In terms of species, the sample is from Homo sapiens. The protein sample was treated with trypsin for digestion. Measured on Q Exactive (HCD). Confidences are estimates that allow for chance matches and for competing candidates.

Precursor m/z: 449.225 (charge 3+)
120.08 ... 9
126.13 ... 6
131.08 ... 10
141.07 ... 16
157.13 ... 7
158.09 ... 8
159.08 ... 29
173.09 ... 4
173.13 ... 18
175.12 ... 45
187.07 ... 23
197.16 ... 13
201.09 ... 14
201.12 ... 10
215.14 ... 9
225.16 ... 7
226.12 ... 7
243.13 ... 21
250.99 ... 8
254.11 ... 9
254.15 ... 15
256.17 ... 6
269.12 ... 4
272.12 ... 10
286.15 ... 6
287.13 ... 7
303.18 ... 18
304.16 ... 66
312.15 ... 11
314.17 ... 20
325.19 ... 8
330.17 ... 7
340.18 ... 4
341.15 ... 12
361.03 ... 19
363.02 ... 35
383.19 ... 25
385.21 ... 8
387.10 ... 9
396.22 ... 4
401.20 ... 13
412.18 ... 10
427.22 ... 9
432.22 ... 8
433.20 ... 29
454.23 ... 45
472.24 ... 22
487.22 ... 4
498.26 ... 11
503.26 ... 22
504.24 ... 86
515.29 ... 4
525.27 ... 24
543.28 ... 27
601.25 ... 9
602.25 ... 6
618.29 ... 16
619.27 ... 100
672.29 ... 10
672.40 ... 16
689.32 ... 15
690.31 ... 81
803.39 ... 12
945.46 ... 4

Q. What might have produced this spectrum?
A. ASLEAAIADAEQ[Deamidated]R (98%)

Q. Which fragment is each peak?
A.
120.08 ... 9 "?"
126.13 ... 6 "?"
131.08 ... 10 "a2"
141.07 ... 16 "b2-H2O"
157.13 ... 7 "?"
158.09 ... 8 "y1-NH3"
159.08 ... 29 "b2"
173.09 ... 4 "internal-EA-CO"
173.13 ... 18 "internal-SL-CO"
175.12 ... 45 "y1"
187.07 ... 23 "internal-AD"
197.16 ... 13 "?"
201.09 ... 14 "internal-EA"
201.12 ... 10 "internal-SL"
215.14 ... 9 "internal-LE-CO"
225.16 ... 7 "?"
226.12 ... 7 "?"
243.13 ... 21 "internal-LE"
250.99 ... 8 "?"
254.11 ... 9 "internal-EAA-H2O"
254.15 ... 15 "b3-H2O"
256.17 ... 6 "internal-AAI"
269.12 ... 4 "?"
272.12 ... 10 "internal-EAA"
286.15 ... 6 "y2-H2O"
287.13 ... 7 "y2-NH3"
303.18 ... 18 "?"
304.16 ... 66 "y2"
312.15 ... 11 "internal-SLE-H2O"
314.17 ... 20 "internal-LEA"
325.19 ... 8 "?"
330.17 ... 7 "internal-SLE"
340.18 ... 4 "?"
341.15 ... 12 "?"
361.03 ... 19 "?"
363.02 ... 35 "?"
383.19 ... 25 "b4-H2O"
385.21 ... 8 "internal-LEAA"
387.10 ... 9 "?"
396.22 ... 4 "?"
401.20 ... 13 "b4"
412.18 ... 10 "?"
427.22 ... 9 "?"
432.22 ... 8 "?"
433.20 ... 29 "y3"
454.23 ... 45 "b5-H2O"
472.24 ... 22 "b5"
487.22 ... 4 "?"
498.26 ... 11 "?"
503.26 ... 22 "?"
504.24 ... 86 "y4"
515.29 ... 4 "a6"
525.27 ... 24 "b6-H2O"
543.28 ... 27 "b6"
601.25 ... 9 "y5-H2O"
602.25 ... 6 "?"
618.29 ... 16 "?"
619.27 ... 100 "y5"
672.29 ... 10 "y6-H2O"
672.40 ... 16 "?"
689.32 ... 15 "?"
690.31 ... 81 "y6"
803.39 ... 12 "y7"
945.46 ... 4 "y9"

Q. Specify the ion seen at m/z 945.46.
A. m/z 945.46 corresponds to y9, i.e. the last 9 residues (AAIADAEQR), charge 1+.

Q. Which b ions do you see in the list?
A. b2, b4, b5 and b6.

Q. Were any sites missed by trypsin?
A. Count: 0.

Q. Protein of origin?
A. Keratin, type II cytoskeletal 8 (KRT8, P05787), residues 329 to 341.